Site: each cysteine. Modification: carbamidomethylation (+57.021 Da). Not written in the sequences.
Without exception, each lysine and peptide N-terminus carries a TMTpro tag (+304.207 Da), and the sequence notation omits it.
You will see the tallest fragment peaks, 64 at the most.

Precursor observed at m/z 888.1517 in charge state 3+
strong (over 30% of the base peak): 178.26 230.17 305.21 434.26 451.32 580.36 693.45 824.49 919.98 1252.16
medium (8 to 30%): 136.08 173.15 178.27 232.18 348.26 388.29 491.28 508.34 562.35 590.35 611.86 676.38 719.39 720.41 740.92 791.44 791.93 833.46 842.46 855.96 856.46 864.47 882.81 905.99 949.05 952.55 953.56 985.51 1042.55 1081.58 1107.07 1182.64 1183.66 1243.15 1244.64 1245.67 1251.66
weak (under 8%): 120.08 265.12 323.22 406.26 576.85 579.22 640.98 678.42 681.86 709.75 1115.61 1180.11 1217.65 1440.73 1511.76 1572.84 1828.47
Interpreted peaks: 451.32 (y1), 580.36 (y2), 305.21 (tag ion), 919.98 (b11++), 693.45 (y3), 434.26 (b1), 824.49 (y4), 740.92 (b8++), 676.38 (b7++), 985.51 (b12++), 856.46 (b10++ isotope), 719.39 (b4), 1182.64 (y7), 590.35 (b3), 855.96 (b10++), 562.35 (a3), 611.86 (b6++), 491.28 (b2), 1081.58 (y6), 791.93 (b9++ isotope), 952.55 (y5), 791.44 (b9++), 1440.73 (y9), 1511.76 (y10), 406.26 (a1)
Best hit: EGVEKAEETEQMIEK
Posterior probability: 0.99
Modifications: only the fixed ones
Molecular formula: C96[13C]21H195N21[15N]6O39S
Theoretical neutral mass: 2661.4353 Da
Matched intensity: 51%
Backbone bonds with an ion: 14 of 14
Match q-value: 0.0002
Order not shown by the fragments: none

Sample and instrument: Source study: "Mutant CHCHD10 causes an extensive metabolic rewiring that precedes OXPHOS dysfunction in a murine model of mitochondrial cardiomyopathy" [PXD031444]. Species: Mus musculus. Conditions of this sample: material: heart. The protease used was trypsin. The instrument in this experiment was Orbitrap Fusion Lumos; ions were fragmented by HCD.